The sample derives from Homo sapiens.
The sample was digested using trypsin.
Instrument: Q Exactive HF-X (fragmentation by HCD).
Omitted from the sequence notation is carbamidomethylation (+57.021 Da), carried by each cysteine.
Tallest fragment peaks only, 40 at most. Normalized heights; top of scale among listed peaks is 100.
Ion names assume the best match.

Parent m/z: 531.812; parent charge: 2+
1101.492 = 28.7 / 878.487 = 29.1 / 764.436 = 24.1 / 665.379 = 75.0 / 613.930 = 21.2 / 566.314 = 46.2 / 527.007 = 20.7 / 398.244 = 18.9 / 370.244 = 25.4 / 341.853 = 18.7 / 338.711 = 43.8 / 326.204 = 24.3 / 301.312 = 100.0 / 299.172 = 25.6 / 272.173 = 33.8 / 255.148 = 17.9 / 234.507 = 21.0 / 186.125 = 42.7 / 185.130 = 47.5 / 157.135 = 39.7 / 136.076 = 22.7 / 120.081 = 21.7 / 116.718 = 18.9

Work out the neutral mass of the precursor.
First m/z − 1.00728, then × 2: 1061.609 Da.

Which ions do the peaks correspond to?
m/z 272.173: y(2)+
m/z 566.314: y(4)+
m/z 665.379: y(5)+
m/z 764.436: y(6)+
m/z 878.487: y(7)+
m/z 185.130: b(2)+
m/z 299.172: b(3)+
m/z 398.244: b(4)+
m/z 255.148: y(2)-NH3+
m/z 157.135: a(2)+
m/z 370.244: a(4)+
m/z 120.081: imm. F

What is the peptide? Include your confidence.
* LANVVFFPR | 99%